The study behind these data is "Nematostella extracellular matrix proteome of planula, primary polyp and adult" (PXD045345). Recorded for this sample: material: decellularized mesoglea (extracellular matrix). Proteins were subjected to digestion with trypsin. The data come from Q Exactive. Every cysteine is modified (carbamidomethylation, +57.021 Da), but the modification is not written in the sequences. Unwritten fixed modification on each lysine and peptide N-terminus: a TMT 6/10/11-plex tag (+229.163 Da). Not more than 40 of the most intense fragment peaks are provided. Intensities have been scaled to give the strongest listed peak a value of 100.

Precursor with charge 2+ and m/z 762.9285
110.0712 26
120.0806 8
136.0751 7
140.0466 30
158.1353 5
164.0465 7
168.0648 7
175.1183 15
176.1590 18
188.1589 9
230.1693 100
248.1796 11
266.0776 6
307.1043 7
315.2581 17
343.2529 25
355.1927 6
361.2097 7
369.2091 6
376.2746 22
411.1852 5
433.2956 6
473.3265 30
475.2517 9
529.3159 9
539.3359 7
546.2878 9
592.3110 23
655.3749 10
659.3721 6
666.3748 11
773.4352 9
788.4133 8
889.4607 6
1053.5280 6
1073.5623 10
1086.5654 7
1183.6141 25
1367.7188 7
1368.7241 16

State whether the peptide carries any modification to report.
No modifications to list.

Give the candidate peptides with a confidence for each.
MNALETYPK 0.99

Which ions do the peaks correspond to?
376.2746  y1
473.3265  y2
361.2097  b1
475.2517  b2
546.2878  b3
659.3721  b4
788.4133  b5
889.4607  b6
136.0751  Y immonium
230.1693  tag ion

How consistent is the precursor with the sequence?
The mass error is +0.1 ppm, as the calculated m/z is 762.9284.

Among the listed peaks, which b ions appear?
b1, b2, b3, b4, b5 and b6.